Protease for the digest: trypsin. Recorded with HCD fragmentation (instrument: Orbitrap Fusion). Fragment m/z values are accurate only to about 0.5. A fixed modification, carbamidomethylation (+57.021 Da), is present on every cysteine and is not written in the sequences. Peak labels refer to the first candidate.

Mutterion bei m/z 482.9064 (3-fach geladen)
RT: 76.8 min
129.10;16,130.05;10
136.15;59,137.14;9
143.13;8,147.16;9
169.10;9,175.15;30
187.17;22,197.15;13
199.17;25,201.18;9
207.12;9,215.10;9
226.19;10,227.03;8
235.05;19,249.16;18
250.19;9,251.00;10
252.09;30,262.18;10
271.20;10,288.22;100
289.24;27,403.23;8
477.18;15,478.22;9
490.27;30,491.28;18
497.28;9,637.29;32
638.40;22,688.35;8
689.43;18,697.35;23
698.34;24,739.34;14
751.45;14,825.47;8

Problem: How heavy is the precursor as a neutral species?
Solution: Evaluating 3 × (m/z − 1.00728) gives 1445.697 Da.

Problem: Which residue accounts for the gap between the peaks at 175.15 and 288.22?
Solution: The two peaks differ by 113.07; this matches leucine or isoleucine (L/I), residue mass 113.08.

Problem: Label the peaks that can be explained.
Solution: 175.15 y1 +R, 288.22 y2 +I, 403.23 y3 +D, 490.27 y4 +S, 637.29 y5 +F, 252.09 b2 +NH, 477.18 b5 +PGA, 697.35 b7 +YG, 271.20 y2-NH3, 235.05 b2-NH3, 136.15 imm. Y

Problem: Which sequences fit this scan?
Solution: NHPGAYGLFSDIR - 99%